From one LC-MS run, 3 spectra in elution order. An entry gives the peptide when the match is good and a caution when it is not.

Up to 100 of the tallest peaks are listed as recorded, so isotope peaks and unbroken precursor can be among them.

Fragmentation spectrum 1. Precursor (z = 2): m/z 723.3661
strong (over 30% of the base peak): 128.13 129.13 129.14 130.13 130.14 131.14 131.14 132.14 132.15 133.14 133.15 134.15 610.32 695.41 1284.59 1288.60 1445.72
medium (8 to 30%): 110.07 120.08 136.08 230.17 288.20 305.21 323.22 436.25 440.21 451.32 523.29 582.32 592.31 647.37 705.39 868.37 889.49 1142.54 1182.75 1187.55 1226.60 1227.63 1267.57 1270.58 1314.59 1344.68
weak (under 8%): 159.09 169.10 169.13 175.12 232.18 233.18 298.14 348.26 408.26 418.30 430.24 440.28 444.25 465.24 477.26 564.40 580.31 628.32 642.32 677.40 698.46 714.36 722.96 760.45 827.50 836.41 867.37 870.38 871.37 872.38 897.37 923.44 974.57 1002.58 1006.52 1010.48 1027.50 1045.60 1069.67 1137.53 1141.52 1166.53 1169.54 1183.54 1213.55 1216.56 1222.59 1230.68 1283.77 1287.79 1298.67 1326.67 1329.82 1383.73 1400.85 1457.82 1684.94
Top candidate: unidentified

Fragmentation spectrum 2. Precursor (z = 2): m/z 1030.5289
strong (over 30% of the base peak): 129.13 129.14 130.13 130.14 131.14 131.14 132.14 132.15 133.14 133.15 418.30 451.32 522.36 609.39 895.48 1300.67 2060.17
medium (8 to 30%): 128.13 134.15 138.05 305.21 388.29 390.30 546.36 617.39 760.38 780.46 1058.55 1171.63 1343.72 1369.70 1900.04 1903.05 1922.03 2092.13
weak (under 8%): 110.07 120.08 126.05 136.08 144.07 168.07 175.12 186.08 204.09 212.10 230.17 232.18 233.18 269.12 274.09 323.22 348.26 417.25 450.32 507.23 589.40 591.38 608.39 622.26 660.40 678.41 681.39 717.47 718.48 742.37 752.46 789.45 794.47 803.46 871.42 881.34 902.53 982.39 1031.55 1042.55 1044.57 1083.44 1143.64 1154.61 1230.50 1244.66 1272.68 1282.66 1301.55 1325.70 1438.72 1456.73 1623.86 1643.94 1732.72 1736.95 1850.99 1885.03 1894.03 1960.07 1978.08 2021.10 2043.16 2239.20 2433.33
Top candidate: (+304.21)-IQAYDYLEC(+47.98)SAK(+304.21)
ID confidence: 90%
Theoretical neutral mass: 2059.0429 Da
Precursor error: +0.2 ppm
Bonds covered: 11 of 11
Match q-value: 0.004
Organism: Rattus norvegicus
Interpreted peaks: reporter 128.13, reporter 129.13, reporter 129.14, reporter 130.13, reporter 130.14, reporter 131.14, reporter 131.14, reporter 132.14, reporter 132.15, reporter 133.14, reporter 133.15, reporter 134.15, imm. Y 136.08, whole tag 305.21, a1 390.30, b1 418.30, y1 451.32, y2 522.36, b2 546.36, a3 589.40, y3-H2O 591.38, y3 609.39, b3 617.39, y4-H2O 742.37, a4 752.46, y4 760.38, b4 780.46, y5-H2O 871.42, b5 895.48, b6 1058.55, a7 1143.64, b7-NH3 1154.61, b7 1171.63, a8 1272.68, b8-H2O 1282.66, b8 1300.67

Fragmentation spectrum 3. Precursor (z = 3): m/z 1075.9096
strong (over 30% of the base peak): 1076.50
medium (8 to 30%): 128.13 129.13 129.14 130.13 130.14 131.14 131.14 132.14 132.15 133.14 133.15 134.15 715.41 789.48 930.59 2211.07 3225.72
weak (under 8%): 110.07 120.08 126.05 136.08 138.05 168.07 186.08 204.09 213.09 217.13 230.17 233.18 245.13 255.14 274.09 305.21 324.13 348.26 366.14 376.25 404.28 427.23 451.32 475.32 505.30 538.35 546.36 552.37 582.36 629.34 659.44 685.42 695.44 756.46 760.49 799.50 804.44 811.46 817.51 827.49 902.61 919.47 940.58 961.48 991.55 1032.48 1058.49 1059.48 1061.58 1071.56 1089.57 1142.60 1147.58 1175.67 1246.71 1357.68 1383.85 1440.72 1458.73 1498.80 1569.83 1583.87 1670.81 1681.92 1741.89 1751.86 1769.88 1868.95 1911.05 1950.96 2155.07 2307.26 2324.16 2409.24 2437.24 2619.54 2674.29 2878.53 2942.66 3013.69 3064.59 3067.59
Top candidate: none found

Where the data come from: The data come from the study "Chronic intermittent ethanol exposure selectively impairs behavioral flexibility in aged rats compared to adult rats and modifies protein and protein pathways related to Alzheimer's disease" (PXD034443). The sample is from Rattus norvegicus. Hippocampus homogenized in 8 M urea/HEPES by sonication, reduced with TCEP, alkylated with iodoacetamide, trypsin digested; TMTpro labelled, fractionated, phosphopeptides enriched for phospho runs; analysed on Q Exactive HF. Experimental condition: material: hippocampus; time: aged (70 weeks old at start); tmt mix: ethanol gavage and water gavage rats; fraction: 22. Proteins were proteolysed with trypsin. Mass spectrometer: Q Exactive HF.